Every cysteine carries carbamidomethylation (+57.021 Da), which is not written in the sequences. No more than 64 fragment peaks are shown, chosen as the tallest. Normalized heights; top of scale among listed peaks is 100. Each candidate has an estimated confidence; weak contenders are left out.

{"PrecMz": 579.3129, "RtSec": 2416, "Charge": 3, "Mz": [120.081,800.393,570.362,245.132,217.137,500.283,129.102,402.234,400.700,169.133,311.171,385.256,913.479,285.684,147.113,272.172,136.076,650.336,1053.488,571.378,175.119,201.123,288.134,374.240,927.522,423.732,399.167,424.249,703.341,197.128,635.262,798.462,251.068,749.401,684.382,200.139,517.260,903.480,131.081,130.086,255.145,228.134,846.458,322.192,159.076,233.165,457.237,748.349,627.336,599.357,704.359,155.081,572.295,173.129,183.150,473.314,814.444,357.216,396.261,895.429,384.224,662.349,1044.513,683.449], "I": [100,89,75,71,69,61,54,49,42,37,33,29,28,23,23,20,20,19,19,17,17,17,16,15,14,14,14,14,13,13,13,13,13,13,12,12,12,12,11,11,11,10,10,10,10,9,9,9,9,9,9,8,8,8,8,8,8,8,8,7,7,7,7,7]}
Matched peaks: 120.08 = F immonium, 129.10 = y1-H2O, 130.09 = y1-NH3, 131.08 = a2, 147.11 = y1, 159.08 = b2, 285.68 = y5++, 288.13 = b3-H2O, 311.17 = int(PVN), 357.22 = y3-NH3, 374.24 = y3, 473.31 = y4, 570.36 = y5, 662.35 = b6, 683.45 = y6, 927.52 = y8, 1053.49 = b9
First choice: GTFLKDFEDLPVNIK
How sure: high, 99%
Competing matches: none
Modified residues: none | Elemental formula: C81H126N18O24 | Calculated mass: 1734.9192 Da | Precursor mass error: -1.4 ppm | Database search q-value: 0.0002 | Precursor neutral mass: 1734.917 Da | Order taken from the database: G1-T2, F3-D6, E8-D9, N13-I14

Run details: organism=Pocillopora acuta. The sample: material: whole larvae (pool of 10); time: stage 4 settler. Protein cleavage by trypsin. Measured on Q Exactive HF (HCD).